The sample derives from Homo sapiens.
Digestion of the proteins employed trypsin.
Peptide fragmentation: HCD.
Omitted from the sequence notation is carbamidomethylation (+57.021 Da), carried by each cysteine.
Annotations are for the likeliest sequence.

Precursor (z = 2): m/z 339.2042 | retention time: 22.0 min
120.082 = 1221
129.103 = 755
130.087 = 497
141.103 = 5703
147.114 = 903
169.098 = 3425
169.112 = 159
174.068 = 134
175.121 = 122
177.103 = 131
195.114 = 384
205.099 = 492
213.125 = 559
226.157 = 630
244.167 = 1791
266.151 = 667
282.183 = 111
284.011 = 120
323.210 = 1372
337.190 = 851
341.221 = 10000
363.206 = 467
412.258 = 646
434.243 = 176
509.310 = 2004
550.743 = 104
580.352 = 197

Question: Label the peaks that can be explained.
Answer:
* 147.114 = y1 +K
* 244.167 = y2 +P
* 341.221 = y3 +P
* 412.258 = y4 +A
* 509.310 = y5 +P
* 580.352 = y6 +A
* 169.098 = b2 +PA
* 266.151 = b3 +P
* 337.190 = b4 +A
* 434.243 = b5 +P
* 129.103 = y1-H2O
* 130.087 = y1-NH3
* 226.157 = y2-H2O
* 323.210 = y3-H2O
* 141.103 = a2
* 195.114 = int(PP)
* 363.206 = int(PAPP)

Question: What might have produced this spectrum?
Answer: PAPAPPK
Estimated confidence: firm

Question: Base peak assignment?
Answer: m/z: 341.221 | Ion: y3 | Description: the last 3 residues (PPK), charge 1+

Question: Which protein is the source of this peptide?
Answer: Rho GTPase-activating protein 17 (ARHGAP17, Q68EM7), residues 636 to 642.

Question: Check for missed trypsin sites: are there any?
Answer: No, none.